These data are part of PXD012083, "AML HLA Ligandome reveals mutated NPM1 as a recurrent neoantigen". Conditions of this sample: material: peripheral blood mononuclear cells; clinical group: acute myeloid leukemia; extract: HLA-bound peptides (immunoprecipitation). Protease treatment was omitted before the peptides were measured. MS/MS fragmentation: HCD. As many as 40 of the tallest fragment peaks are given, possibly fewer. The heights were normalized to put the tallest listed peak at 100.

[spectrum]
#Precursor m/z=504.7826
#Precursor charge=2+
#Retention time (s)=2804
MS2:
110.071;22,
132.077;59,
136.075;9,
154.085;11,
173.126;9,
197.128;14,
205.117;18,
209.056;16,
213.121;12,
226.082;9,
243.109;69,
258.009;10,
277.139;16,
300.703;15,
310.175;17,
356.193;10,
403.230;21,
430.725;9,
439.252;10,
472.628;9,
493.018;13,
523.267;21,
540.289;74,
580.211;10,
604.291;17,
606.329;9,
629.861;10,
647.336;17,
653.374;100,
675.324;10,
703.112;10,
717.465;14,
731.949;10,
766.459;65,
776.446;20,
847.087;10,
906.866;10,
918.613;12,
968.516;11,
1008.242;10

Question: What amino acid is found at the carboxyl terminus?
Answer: L/I, that is, leucine or isoleucine.

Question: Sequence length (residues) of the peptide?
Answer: Residues: 8.

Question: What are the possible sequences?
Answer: NQIIHRDL [99%]

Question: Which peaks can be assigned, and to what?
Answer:
110.071 H immonium
226.082 b2-NH3
243.109 b2
356.193 b3
403.230 y3
430.725 b7-NH3^2
439.252 y7-NH3^2
523.267 y4-NH3
540.289 y4
653.374 y5
766.459 y6

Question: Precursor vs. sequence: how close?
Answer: Expected m/z 504.7829; deviation -0.6 ppm.

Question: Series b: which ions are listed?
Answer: b2 and b3.